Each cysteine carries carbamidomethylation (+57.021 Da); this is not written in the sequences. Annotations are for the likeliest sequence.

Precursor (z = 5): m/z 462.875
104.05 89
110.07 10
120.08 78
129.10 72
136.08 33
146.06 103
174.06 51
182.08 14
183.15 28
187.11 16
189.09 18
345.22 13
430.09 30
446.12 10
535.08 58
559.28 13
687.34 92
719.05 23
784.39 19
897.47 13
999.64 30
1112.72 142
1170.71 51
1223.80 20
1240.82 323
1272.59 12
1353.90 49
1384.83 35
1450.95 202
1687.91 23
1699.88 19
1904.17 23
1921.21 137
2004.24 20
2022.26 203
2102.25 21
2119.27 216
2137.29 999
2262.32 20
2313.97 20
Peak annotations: 345.22 [y(3)]; 999.64 [y(9)]; 1112.72 [y(10)]; 1240.82 [y(11)]; 1353.90 [y(12)]; 1450.95 [y(13)]; 1921.21 [y(17)]; 2022.26 [y(18)]; 2137.29 [y(19)]; 174.06 [b(1)]; 1223.80 [y(11)-NH3]; 1904.17 [y(17)-NH3]; 2004.24 [y(18)-H2O]; 2119.27 [y(19)-H2O]; 146.06 [a(1)]; 189.09 [int. TS]; 104.05 [Imm-M]
Candidate peptides:
1. [Acetyl]-MDTSRVQPIKLARVTKVLGR, 90%
Modified residues: acetylation on the N-terminus; Bonds covered: 9 of 19; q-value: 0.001; Source protein: Small ribosomal subunit protein eS28 (Rps28, P62858); Measured neutral mass: 2309.339 Da; Residues whose order the peaks leave open: S4-Q7, A12-V17, L18-R20

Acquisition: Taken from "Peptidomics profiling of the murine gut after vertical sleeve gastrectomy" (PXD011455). The biological source of the sample is Mus musculus. Sample conditions: extract: 80% acetonitrile supernatant, HLB solid phase extraction, reduced and alkylated peptides. Which protease was used? None; the peptides were measured undigested. Measured on Q Exactive.